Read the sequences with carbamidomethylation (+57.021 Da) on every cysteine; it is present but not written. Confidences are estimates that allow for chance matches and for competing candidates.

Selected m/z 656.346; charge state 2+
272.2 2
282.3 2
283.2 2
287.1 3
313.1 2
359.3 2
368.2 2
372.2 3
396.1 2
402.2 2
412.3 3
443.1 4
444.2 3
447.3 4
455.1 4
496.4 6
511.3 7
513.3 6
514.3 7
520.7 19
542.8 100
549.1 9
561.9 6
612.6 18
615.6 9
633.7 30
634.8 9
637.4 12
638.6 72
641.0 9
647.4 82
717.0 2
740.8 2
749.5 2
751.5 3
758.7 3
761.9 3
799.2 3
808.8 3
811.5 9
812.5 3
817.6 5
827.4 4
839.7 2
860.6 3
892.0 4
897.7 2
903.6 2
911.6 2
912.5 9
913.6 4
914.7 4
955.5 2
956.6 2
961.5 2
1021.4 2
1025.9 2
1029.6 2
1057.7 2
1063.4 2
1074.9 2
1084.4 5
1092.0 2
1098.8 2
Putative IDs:
1) DGNITGIQQFSK[Label:2H(4)], probability 0.30
Measured neutral mass: 1310.677 Da
Peaks accounted for:
| m/z | ion |
|---|---|
| 287.1 | b3 |
| 372.2 | a4 |
| 513.3 | y4 |
| 641.0 | y5 |
| 647.4 | parent-18^2 |
| 811.5 | y7 |
| 812.5 | y7 13C |
| 912.5 | y8 |
| 913.6 | y8 13C |

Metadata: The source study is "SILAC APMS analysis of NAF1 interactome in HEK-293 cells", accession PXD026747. The biological source of the sample is Homo sapiens. Conditions of this sample: strain: Flp-In T-REx 293; material: cells; time: 3 h induction. Peptides were produced with trypsin as the protease. Spectra from LTQ Orbitrap Elite. Fragment masses are of low resolution, good to about 0.5 m/z.